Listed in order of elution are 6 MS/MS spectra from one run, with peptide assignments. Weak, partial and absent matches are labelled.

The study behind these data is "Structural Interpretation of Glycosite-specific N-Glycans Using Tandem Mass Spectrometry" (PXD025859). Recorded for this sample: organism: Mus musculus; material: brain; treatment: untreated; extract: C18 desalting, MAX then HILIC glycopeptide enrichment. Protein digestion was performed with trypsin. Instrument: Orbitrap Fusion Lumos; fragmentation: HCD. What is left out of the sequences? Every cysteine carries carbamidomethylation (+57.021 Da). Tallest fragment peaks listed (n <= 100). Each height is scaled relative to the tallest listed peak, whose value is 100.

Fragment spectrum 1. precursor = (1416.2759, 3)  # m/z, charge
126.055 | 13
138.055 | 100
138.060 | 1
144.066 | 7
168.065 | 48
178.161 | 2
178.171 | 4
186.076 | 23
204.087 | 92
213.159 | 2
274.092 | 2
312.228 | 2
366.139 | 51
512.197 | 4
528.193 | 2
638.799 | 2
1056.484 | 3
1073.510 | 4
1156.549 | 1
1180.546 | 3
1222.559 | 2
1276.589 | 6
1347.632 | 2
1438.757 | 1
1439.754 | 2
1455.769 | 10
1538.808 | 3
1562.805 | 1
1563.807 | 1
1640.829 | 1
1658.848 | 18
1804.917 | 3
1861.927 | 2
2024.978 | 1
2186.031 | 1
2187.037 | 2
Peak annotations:
* 1073.51 = y10
* 213.16 = b2
* 312.23 = b3
* 1056.48 = y10-NH3
* 138.06 = HexNAc fragment oxonium
* 144.07 = HexNAc fragment oxonium
* 168.07 = HexNAc-2H2O oxonium
* 186.08 = HexNAc-H2O oxonium
* 204.09 = HexNAc oxonium
* 366.14 = HexHexNAc oxonium
* 512.20 = HexHexNAcFuc oxonium
* 528.19 = Hex2HexNAc oxonium
* 1455.77 = Y0
* 1658.85 = Y1
* 1804.92 = Y1+Fuc
* 1861.93 = Y2
* 2186.03 = Y4
* 2187.04 = Y4 isotope
Peptide call: VLVAPPSEEANTTK plus an N-glycan near 2791 Da; its composition is open
Probability: 90%

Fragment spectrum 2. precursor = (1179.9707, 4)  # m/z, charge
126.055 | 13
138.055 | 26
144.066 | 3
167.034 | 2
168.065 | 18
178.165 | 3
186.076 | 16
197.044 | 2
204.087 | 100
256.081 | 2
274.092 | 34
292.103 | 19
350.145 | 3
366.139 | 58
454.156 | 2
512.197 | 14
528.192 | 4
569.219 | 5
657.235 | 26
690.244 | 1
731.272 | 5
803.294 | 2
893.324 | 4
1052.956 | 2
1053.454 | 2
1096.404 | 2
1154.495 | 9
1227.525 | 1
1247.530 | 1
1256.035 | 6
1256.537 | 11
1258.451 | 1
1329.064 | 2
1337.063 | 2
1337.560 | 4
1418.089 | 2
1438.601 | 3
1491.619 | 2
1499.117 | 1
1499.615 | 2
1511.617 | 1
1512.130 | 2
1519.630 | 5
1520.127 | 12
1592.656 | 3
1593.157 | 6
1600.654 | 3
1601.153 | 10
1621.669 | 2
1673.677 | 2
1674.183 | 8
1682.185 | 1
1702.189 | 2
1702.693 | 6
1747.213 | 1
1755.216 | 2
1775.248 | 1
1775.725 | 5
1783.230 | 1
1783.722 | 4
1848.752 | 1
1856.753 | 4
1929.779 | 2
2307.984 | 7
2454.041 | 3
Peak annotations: no assignments
Peptide call: unidentified

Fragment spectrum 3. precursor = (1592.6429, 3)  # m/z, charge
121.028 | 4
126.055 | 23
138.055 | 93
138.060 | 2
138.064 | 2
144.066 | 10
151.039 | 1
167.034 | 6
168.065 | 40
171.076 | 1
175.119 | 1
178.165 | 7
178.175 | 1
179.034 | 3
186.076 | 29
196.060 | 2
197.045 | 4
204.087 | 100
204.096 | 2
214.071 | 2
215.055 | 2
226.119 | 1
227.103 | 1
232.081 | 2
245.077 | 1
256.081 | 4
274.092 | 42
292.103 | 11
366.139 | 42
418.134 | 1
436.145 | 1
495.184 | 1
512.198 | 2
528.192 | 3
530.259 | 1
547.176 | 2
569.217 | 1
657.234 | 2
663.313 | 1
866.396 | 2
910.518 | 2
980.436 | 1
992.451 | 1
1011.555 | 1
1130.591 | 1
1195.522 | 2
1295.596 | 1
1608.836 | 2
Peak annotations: no assignments
Peptide call: no reliable match

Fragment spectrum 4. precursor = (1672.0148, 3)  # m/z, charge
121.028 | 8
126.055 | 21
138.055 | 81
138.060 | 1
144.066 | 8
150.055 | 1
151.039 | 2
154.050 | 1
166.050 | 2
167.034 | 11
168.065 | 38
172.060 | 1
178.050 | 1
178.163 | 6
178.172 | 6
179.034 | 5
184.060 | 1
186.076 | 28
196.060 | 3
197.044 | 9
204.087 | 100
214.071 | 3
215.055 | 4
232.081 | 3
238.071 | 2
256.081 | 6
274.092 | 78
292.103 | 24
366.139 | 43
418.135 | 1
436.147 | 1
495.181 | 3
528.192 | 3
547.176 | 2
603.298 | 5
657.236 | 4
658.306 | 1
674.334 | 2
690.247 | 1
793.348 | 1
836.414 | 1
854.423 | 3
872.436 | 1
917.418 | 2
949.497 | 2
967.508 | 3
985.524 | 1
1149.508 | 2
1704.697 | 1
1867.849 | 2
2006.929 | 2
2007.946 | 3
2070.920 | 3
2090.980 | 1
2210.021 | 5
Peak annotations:
* 603.30 = y5
* 674.33 = y6
* 917.42 = y8
* 1149.51 = y10
* 138.06 = HexNAc fragment oxonium
* 144.07 = HexNAc fragment oxonium
* 168.07 = HexNAc-2H2O oxonium
* 186.08 = HexNAc-H2O oxonium
* 204.09 = HexNAc oxonium
* 274.09 = NeuAc-H2O oxonium
* 292.10 = NeuAc oxonium
* 366.14 = HexHexNAc oxonium
* 528.19 = Hex2HexNAc oxonium
* 657.24 = HexHexNAcNeuAc oxonium
* 2006.93 = Y0
* 2210.02 = Y1
* 2007.95 = Y0 isotope
Peptide call: AVISMLNETMNEAPEETK plus an N-glycan near 3007 Da; its composition is open
Probability: 90%

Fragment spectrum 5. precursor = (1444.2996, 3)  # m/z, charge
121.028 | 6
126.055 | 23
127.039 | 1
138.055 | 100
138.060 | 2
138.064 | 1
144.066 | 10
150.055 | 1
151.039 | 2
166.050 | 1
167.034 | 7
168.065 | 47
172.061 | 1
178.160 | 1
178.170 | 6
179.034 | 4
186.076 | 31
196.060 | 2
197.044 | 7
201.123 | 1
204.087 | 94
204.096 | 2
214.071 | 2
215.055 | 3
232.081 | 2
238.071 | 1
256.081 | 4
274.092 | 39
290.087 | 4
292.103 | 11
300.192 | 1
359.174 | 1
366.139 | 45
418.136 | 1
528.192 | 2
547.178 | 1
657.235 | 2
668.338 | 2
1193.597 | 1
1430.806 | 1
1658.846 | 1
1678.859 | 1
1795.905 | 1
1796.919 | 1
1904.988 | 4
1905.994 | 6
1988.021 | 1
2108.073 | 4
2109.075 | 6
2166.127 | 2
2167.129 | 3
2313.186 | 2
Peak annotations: no assignments
Peptide call: unidentified

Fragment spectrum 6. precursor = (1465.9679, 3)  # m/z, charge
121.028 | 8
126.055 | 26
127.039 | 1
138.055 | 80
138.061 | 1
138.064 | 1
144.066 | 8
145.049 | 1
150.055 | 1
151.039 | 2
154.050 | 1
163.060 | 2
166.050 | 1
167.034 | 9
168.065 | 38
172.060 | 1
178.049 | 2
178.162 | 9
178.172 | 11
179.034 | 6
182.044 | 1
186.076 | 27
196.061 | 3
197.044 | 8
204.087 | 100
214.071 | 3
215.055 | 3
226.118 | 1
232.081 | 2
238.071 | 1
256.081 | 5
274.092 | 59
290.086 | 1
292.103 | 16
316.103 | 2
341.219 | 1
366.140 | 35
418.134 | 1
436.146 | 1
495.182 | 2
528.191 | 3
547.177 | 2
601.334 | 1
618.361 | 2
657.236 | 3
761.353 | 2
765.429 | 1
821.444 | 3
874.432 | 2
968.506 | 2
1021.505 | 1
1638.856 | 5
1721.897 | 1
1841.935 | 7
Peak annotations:
* 618.36 = y5
* 765.43 = y6
* 761.35 = b7
* 874.43 = b8
* 1021.51 = b9
* 601.33 = y5-NH3
* 138.06 = HexNAc fragment oxonium
* 144.07 = HexNAc fragment oxonium
* 168.07 = HexNAc-2H2O oxonium
* 186.08 = HexNAc-H2O oxonium
* 204.09 = HexNAc oxonium
* 274.09 = NeuAc-H2O oxonium
* 292.10 = NeuAc oxonium
* 366.14 = HexHexNAc oxonium
* 528.19 = Hex2HexNAc oxonium
* 657.24 = HexHexNAcNeuAc oxonium
* 1638.86 = Y0
* 1841.94 = Y1
Peptide call: MTQESALIFPFLNK, glycosylated (about 2757 Da of glycan, composition uncertain)
Probability: 90%